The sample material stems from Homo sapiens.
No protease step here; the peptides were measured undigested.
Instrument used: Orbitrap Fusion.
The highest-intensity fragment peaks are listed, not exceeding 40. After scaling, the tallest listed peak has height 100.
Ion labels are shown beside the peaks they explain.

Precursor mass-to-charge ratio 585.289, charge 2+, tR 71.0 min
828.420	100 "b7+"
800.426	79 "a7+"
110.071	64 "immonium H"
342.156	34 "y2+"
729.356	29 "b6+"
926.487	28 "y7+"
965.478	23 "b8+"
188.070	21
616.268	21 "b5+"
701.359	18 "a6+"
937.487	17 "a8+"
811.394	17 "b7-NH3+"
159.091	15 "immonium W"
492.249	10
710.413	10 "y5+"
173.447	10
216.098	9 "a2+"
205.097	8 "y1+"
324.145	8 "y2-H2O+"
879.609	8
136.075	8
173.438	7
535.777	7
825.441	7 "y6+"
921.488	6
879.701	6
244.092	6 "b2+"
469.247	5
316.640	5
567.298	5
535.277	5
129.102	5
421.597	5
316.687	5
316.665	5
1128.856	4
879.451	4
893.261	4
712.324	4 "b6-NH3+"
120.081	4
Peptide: NETDRLVHW (very strong, 99%)
Mods: none | Formula: C51H76N16O16 | Calculated mass: 1168.5625 Da | Cleavages seen: 7 of 8 | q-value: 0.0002 | Source protein: LanC-like protein 2 (LANCL2, Q9NS86) | Residues: 312-320 | Organism: Homo sapiens | Residues the ladder does not order: N1-E2